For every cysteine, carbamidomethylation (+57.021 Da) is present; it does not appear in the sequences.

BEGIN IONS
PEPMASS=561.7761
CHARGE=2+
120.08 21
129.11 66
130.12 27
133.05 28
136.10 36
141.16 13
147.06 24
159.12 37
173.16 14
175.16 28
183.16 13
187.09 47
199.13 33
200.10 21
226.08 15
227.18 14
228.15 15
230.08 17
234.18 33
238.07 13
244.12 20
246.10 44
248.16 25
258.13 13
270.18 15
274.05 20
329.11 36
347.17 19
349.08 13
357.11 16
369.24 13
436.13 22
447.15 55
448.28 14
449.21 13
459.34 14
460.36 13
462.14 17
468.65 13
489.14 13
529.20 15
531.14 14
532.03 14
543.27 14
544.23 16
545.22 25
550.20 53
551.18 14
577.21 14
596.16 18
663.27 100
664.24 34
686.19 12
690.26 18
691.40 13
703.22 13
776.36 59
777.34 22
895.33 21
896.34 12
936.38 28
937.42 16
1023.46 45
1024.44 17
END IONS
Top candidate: VSCIINSDSK - 0.99
Calculated monoisotopic mass: 1121.5387 Da; Precursor mass error: -0.9 ppm; Intensity explained: 47%; Bond coverage: 9 of 9
Explained peaks: 663.27: y6, 129.11: y1-H2O, 776.36: y7, 550.20: y5, 187.09: b2, 1023.46: y9, 159.12: a2, 329.11: b3-H2O, 664.24: y6 iso1, 234.18: y2, 936.38: y8, 545.22: a5, 147.06: y1, 436.13: y4, 777.34: y7 iso1, 347.17: b3, 1024.44: y9 iso1, 937.42: y8 iso1, 551.18: y5 iso1, 349.08: y3, 468.65: y8 2+

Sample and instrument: Biological source: Plasmodium berghei anka. Experimental condition: strain: ANKA. MS2 resolution: low (0.5 m/z tolerance).